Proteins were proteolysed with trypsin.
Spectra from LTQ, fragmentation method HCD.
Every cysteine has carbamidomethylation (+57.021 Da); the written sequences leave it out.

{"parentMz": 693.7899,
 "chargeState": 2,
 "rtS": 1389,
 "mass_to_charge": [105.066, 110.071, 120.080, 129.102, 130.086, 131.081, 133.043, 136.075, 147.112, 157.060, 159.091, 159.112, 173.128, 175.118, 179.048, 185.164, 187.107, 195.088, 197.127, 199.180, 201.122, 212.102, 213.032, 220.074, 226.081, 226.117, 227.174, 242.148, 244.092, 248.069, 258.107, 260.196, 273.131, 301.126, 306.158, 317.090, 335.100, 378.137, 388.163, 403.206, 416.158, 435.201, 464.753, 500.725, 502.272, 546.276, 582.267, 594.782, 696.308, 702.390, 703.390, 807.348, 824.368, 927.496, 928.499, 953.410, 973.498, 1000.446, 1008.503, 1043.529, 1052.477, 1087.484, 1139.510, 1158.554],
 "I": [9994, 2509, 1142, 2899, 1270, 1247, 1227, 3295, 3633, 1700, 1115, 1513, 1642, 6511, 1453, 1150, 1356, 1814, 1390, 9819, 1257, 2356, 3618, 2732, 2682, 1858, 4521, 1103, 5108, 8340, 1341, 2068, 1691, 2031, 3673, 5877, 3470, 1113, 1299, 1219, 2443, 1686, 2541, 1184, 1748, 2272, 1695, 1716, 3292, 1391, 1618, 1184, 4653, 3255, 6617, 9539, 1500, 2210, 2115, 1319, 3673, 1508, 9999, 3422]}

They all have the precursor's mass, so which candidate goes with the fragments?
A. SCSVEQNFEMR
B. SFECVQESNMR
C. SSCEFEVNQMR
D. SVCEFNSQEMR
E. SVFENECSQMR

A, namely SCSVEQNFEMR. Matching b and y ions: 11 for A, 2 for B, 4 for C, 4 for D and 3 for E.

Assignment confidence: firm, 99%
Fragment assignments: 175.12 = y1, 306.16 = y2, 435.20 = y3, 582.27 = y4, 696.31 = y5, 824.37 = y6, 953.41 = y7, 1052.48 = y8, 1139.51 = y9, 248.07 = b2, 335.10 = b3, 807.35 = y6-NH3, 317.09 = b3-H2O, 416.16 = b4-H2O, 220.07 = a2, 120.08 = immonium F, 133.04 = immonium C(cam)